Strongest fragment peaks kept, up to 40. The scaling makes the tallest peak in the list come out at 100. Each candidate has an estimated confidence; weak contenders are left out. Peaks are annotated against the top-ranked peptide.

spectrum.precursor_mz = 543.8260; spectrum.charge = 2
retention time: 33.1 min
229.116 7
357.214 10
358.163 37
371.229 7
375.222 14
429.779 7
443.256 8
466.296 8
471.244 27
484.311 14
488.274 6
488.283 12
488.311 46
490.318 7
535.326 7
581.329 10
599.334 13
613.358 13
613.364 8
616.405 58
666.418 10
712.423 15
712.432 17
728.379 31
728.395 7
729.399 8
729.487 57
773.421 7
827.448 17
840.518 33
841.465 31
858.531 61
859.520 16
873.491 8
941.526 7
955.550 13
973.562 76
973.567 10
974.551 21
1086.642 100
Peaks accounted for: 375.222 [y3], 488.311 [y4], 616.405 [y5], 729.487 [y6], 858.531 [y7], 973.562 [y8], 229.116 [b2], 358.163 [b3], 471.244 [b4], 599.334 [b5], 712.423 [b6], 841.465 [b7], 357.214 [y3-H2O], 840.518 [y7-H2O], 955.550 [y8-H2O], 581.329 [b5-H2O], 1086.642 [parent], 371.229 [ELK internal], 484.311 [ELKI internal]
Sequence: LDELKIEVK, probability 0.99
Formula: C49H87N11O16; Theoretical neutral mass: 1085.6332 Da; Precursor mass error: +3.9 ppm; Share of listed intensity explained: 73%; Bonds covered: 7 of 8; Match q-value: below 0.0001; Precursor neutral mass: 1085.637 Da

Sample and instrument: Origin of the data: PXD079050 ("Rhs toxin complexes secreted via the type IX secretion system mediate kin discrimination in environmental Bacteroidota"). Species sampled: Chryseobacterium nematophagum. Sample details: material: culture supernatant (secreted proteins); time: overnight culture; extract: TCA precipitation. The enzyme used for digestion was trypsin. Instrument = timsTOF HT.